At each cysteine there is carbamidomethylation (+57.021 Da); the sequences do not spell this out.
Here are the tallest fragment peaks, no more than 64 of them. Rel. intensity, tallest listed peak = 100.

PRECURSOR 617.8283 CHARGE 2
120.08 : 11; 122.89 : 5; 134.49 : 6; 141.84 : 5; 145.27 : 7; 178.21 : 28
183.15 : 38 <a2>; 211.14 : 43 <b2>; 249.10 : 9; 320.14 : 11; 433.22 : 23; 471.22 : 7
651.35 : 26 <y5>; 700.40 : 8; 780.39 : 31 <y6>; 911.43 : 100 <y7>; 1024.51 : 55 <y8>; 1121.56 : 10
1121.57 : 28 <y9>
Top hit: LPLMEYLAER
Reliability: 99%
Theoretical neutral mass: 1233.6427 Da; Mass error: -0.6 ppm; Matched intensity: 71%; Bond coverage: 5 of 9; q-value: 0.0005

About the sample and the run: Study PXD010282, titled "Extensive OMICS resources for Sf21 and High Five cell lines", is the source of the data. Species in the dataset: Spodoptera frugiperda and Trichoplusia ni. Experimental condition: strain: High Five; material: cells; extract: tryptic peptides, high pH reversed-phase prefractionated; method: MaxQuant Andromeda peak list, HCD FTMS. Protease used: trypsin. Charge deconvolution was applied to those fragments whose charge was readable.